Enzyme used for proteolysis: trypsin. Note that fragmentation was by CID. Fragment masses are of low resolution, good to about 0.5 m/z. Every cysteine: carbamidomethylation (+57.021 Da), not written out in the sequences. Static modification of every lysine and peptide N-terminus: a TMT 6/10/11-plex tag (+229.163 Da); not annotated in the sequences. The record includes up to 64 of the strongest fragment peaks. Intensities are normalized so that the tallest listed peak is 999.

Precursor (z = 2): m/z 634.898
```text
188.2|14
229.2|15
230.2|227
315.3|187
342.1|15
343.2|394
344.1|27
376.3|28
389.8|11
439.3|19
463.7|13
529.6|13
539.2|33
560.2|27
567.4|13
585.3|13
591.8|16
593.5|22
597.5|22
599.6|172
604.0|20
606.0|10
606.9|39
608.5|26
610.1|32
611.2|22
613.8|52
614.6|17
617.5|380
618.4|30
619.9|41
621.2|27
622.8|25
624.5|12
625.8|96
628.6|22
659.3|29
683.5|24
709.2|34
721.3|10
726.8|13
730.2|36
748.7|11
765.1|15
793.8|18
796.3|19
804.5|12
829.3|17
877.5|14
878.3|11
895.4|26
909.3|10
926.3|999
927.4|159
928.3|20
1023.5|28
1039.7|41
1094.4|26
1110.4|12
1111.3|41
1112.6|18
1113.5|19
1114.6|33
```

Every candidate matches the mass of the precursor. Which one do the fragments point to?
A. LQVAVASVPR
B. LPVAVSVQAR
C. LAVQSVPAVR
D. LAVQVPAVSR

B, that is, LPVAVSVQAR. For the b and y ions, the match counts are 6 for A, 14 for B, 5 for C and 6 for D.

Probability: 99%
Peak identities: 315.3 a1, 343.2 b1, 539.2 b3, 560.2 y5, 610.1 b4, 625.8 prec-H2O(2+), 659.3 y6, 709.2 b5, 730.2 y7, 895.4 b7, 926.3 y9, 927.4 y9+i, 1023.5 b8, 1094.4 b9